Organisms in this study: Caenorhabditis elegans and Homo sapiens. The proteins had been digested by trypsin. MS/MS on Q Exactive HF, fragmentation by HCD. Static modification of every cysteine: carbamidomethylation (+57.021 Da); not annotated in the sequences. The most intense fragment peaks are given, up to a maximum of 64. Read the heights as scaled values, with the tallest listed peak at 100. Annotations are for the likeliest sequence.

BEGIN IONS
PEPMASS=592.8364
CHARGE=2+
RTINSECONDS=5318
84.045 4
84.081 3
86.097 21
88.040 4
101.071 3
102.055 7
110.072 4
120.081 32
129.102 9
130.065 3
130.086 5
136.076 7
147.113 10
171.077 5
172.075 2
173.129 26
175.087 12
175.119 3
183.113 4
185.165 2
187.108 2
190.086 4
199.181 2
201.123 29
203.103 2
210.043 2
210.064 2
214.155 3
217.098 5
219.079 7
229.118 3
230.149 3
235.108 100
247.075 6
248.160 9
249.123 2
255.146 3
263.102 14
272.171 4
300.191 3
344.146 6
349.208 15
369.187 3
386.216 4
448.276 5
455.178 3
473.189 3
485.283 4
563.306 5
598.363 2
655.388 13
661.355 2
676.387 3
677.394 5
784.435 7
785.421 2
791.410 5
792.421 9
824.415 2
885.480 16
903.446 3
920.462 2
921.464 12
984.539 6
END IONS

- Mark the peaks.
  [(175.119, "y1 +R"), (272.171, "y2 +P"), (386.216, "y3 +N"), (485.283, "y4 +V"), (598.363, "y5 +L"), (655.388, "y6 +G"), (784.435, "y7 +E"), (885.480, "y8 +T"), (984.539, "y9 +V"), (201.123, "b2 +SL"), (300.191, "b3 +V"), (255.146, "y2-NH3"), (369.187, "y3-NH3"), (183.113, "b2-H2O"), (173.129, "a2"), (84.045, "E-H2O immonium"), (86.097, "L/I immonium"), (102.055, "E immonium")]

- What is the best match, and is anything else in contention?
  SLVTEGLVNPR
Reliability: 0.99
Likely interfering peptide: DFEDLDVTTK [z=2] - y1 147.113, y2 248.160, b2 263.102, y3 349.208, y4 448.276, y5 563.306, y6 676.387, y7 791.410, y8 920.462